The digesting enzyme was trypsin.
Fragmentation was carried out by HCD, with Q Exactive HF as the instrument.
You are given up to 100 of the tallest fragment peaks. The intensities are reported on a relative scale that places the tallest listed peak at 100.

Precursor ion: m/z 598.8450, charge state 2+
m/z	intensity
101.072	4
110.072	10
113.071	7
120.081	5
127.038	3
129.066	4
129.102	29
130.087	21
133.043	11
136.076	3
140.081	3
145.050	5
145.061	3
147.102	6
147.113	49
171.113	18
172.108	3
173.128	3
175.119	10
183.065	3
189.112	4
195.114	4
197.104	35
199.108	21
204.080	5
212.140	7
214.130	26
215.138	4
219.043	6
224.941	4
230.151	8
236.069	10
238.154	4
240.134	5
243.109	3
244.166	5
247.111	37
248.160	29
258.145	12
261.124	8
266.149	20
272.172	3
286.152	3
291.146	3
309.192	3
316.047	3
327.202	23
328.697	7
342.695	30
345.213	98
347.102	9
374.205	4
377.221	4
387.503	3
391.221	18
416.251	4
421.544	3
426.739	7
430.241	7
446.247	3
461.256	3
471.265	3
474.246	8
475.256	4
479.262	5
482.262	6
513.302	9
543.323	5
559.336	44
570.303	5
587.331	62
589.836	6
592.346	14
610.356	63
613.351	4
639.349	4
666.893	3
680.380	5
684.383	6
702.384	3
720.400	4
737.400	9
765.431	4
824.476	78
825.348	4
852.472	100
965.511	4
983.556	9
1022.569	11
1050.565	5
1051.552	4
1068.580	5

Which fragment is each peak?
147.113,y1
248.160,y2
345.213,y3
416.251,y4
513.302,y5
610.356,y6
983.556,y9
214.130,b2
474.246,b4
587.331,b5
684.383,b6
342.695,b6^2
391.221,b7^2
852.472,b8
426.739,b8^2
1050.565,b10
129.102,y1-18
130.087,y1-17
230.151,y2-18
327.202,y3-18
592.346,y6-18
197.104,b2-17
570.303,b5-17
559.336,a5
824.476,a8
589.836,precursor-18^2
171.113,PT-28 internal
195.114,PP internal
199.108,PT internal
261.124,PY internal
266.149,PPA internal
374.205,PYI internal
639.349,PYIPPA internal
136.076,Y immonium

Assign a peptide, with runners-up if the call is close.
1. GRPYIPPAPTK 0.99

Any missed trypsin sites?
Missed sites: 0.